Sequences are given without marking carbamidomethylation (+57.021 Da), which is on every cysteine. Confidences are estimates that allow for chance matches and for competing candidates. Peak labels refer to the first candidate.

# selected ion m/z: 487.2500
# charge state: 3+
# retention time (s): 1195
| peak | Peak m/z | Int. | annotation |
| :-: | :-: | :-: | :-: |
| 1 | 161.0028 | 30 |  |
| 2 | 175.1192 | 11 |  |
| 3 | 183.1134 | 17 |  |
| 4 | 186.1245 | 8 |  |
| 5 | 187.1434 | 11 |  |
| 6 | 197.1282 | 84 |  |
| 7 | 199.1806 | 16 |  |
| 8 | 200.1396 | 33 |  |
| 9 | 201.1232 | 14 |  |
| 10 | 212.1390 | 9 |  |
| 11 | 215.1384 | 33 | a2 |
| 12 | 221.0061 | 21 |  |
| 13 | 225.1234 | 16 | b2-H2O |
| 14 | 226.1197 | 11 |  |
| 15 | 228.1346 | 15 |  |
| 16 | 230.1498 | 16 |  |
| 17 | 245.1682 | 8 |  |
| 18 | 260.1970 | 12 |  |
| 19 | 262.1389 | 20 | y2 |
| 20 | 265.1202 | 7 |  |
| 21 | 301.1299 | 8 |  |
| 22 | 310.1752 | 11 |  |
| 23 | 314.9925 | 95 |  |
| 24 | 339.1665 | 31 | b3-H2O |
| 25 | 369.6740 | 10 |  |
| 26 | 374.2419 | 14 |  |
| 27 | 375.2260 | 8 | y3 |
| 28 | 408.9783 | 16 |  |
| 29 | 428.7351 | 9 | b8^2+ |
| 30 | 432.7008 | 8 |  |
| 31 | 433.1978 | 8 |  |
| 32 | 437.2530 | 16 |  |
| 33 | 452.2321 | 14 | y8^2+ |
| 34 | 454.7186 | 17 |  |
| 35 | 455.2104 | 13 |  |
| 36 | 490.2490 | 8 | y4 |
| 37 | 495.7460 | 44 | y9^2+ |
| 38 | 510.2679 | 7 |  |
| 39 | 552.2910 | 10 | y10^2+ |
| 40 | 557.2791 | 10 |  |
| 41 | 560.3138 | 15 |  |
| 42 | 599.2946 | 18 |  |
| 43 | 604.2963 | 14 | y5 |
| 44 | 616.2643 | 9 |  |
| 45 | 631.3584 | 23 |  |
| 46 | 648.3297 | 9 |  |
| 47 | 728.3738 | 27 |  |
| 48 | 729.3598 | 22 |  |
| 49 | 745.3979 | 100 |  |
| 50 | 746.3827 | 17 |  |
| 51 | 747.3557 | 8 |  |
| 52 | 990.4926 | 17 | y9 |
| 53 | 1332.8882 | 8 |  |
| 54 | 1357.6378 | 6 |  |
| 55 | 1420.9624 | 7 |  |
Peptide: ELNISGNKNDIDK, 0.99
Modified residues: none; Matched intensity: 21%; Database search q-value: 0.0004; Neutral mass: 1458.728 Da

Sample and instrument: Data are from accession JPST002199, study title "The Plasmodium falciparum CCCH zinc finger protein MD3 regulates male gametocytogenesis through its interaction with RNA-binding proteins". Experimental condition: organism: Plasmodium falciparum. Proteolysis was carried out with trypsin. Fragmentation mode: HCD.